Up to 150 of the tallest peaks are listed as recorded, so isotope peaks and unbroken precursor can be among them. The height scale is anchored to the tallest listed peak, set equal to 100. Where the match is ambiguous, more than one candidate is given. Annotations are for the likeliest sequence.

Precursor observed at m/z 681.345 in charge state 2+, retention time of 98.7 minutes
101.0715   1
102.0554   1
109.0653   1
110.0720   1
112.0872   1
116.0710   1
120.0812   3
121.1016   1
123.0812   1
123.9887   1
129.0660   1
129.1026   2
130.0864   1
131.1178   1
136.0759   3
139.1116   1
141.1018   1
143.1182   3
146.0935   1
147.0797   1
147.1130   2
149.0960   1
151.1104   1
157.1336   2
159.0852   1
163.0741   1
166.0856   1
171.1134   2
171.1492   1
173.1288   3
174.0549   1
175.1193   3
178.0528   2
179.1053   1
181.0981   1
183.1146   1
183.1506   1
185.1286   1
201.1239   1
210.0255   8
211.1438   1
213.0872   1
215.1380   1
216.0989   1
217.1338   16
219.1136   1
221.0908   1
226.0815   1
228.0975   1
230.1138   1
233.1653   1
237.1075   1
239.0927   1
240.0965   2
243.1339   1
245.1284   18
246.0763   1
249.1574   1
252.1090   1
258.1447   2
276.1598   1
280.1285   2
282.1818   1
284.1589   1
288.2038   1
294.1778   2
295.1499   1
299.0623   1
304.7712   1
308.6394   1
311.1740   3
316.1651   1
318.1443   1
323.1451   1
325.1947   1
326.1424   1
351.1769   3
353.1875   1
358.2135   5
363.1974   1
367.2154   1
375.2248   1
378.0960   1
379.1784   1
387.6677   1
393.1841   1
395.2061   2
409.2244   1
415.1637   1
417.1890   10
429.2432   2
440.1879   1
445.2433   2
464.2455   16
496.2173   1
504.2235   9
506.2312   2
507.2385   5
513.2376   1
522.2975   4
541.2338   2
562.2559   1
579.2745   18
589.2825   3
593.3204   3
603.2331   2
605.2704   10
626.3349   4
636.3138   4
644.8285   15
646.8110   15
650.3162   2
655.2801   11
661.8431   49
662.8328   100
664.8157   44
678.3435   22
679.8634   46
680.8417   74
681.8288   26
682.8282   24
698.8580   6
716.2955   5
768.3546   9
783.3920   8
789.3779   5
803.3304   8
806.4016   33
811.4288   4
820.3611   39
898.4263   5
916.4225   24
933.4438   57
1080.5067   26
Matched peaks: 166.0856 -> y1 +F, 280.1285 -> y2 +N, 417.1890 -> y3 +H, 504.2235 -> y4 +S, 605.2704 -> y5 +T, 820.3611 -> y7 +SQ, 933.4438 -> y8 +L, 1080.5067 -> y9 +F, 589.2825 -> y10++ +P, 185.1286 -> b2 +LA, 282.1818 -> b3 +P, 429.2432 -> b4 +F, 716.2955 -> y6-NH3, 803.3304 -> y7-NH3, 916.4225 -> y8-NH3, 157.1336 -> a2, 316.1651 -> int APF, 358.2135 -> int PFL, 440.1879 -> int TSHN, 445.2433 -> int PFLS, 101.0715 -> imm. Q, 110.0720 -> imm. H, 120.0812 -> imm. F
Putative IDs:
#1 LAPFLSQTSHNF (secure)
PTMs: none; Explained intensity: 24%; Cleavages seen: 9 of 11; Species: Chlamydomonas reinhardtii; Termini: one end was not made by the enzyme; Order not shown by the fragments: L1-A2, S6-Q7

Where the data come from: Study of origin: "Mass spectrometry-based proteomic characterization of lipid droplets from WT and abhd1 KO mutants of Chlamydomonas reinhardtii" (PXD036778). Sample from Chlamydomonas reinhardtii. Sample details: material: isolated lipid droplets; treatment: nitrogen starvation; genotype: abhd1-1 knockout. The proteins had been digested by trypsin. The mass spectrometer used for acquisition was Q Exactive HF.